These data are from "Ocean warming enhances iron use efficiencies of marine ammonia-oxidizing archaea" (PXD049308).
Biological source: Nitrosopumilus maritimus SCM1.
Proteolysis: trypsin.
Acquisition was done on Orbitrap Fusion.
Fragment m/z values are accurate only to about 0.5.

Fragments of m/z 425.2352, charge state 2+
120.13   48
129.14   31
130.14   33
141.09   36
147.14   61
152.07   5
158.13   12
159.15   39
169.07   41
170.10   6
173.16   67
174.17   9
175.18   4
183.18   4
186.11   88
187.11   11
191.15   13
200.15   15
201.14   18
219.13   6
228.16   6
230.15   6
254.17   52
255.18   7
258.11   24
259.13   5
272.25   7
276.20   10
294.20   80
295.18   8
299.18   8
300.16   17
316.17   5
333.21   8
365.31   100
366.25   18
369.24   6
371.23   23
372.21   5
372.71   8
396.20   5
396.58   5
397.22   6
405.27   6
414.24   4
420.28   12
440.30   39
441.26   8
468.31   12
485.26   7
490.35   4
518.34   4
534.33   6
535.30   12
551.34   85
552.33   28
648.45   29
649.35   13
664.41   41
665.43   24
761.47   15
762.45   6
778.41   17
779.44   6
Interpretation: ANIWAFK (99%)
Bonds covered: 6 of 6 | Taxon: Nitrosopumilus maritimus | Measured neutral mass: 848.456 Da
Peak identities:
ion	m/z
y1	147.14
y2	294.20
y3	365.31
y4	551.34
y5	664.41
y6	778.41
b2	186.11
b3	299.18
b4	485.26
y1-18	129.14
y1-17	130.14
y4-17	534.33
y6-17	761.47
b2-17	169.07
b4-17	468.31
a2	158.13
y2-18 or y4^2	276.20
F immonium	120.13
W immonium	159.15
y3 iso1	366.25
y4 iso1	552.33
y6-17 iso1	762.45
y6 iso1	779.44